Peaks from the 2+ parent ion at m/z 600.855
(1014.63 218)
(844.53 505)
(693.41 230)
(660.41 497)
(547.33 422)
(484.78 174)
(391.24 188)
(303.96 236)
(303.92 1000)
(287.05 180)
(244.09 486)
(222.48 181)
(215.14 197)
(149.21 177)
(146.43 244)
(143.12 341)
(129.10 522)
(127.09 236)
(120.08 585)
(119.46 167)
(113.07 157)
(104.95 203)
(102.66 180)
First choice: ADGLAILGVLMK
Probability: 99%
Formula: C54H97N13O15S; Calculated mass: 1199.6948 Da; Matched intensity: 39%; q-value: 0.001; Precursor neutral mass: 1199.695 Da
Fragment assignments:
m/z 129.10: y1-18
m/z 244.09: b3
m/z 391.24: y3
m/z 547.33: y5
m/z 660.41: y6
m/z 844.53: y8
m/z 1014.63: y10

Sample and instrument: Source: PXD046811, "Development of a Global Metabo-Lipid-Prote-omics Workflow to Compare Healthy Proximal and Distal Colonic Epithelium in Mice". The sample was prepared from Mus musculus. Conditions of this sample: genotype: wild type; health: healthy. For digestion, trypsin was used. Measured on Q Exactive HF-X (HCD).